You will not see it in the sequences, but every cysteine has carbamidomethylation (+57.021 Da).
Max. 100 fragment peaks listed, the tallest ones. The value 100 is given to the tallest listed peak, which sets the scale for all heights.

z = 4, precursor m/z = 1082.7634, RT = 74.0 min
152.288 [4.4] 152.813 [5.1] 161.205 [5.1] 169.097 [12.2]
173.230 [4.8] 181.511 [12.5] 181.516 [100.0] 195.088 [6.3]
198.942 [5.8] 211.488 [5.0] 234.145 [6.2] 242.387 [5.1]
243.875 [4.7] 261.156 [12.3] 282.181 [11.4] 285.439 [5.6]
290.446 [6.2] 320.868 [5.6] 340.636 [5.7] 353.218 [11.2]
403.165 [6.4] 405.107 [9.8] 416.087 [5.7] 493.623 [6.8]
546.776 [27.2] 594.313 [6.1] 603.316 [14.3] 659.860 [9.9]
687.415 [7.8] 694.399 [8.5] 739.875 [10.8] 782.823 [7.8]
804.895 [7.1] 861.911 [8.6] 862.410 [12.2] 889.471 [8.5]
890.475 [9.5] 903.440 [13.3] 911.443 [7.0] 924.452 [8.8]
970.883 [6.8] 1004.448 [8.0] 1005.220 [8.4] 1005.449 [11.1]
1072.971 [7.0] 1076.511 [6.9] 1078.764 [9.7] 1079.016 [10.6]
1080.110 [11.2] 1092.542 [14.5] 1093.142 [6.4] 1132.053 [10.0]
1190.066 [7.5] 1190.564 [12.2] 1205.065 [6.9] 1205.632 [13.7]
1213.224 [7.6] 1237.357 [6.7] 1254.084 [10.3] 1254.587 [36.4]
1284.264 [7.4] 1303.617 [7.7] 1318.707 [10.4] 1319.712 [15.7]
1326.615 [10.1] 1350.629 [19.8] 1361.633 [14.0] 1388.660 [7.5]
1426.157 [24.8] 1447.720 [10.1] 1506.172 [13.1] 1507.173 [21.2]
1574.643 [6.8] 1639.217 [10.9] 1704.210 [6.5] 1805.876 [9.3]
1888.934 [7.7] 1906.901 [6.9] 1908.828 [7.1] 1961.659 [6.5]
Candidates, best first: {"APLAQGRPADDILCEDVEDVDMLLEDEMQGISDKNLANK": 0.90}
PTMs: only the fixed ones
Chemical formula: C180H295N49O68S3
Mass error: -1.1 ppm
Intensity explained: 32%
Bond coverage: 15 of 38
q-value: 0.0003
Taxon: Chlamydomonas reinhardtii
Precursor neutral mass: 4327.024 Da
Order not shown by the fragments: A1-P2, Q5-R7, P8-D11, E15-D16, E18-D19, V20-D26, E27-I31, S32-D33, K34-A37, N38-K39
Labelled peaks:
b2 169.097
y2 261.156
b3 282.181
b4 353.218
LCE internal 403.165
CED internal 405.107
b11(2+) 546.776
b12(2+) 603.316
b13(2+) 659.860
y6 687.415
b7 694.399
b14(2+) 739.875
b16(2+) 861.911
b16(2+) isotope 862.410
y8 889.471
y8 isotope 890.475
b17(2+) 911.443
b11 1092.542
y20(2+) 1132.053
b12 1205.632
y22(2+) 1254.084
y23(2+) 1303.617
b13 1318.707
b13 isotope 1319.712
y13 1447.720

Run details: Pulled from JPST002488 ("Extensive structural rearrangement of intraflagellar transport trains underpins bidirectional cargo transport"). Source species: Chlamydomonas reinhardtii. The study determines the structure of retrograde intraflagellar transport trains in Chlamydomonas cilia using cryo-electron tomography and in situ cross-linking mass spectrometry. Cilia from a temperature-sensitive dynein-2 mutant, shifted to the restrictive temperature to enrich retrograde trains, were cross-linked with DSSO during deciliation. Size-exclusion fractions of the digest were analysed by LC-MS in two independent preparations. Sample conditions: strain: CC-4422 (dhc1b-3, mt+); genotype: dhc1b-3 temperature-sensitive dynein-2 heavy chain mutant; material: cilia; treatment: 34 °C for 10 hours, in situ DSSO cross-linking; medium: Tris-acetate-phosphate (TAP); extract: DSSO cross-linked peptides, size exclusion chromatography fraction; fraction: SEC B2. Digest: trypsin. MS used: Orbitrap Eclipse.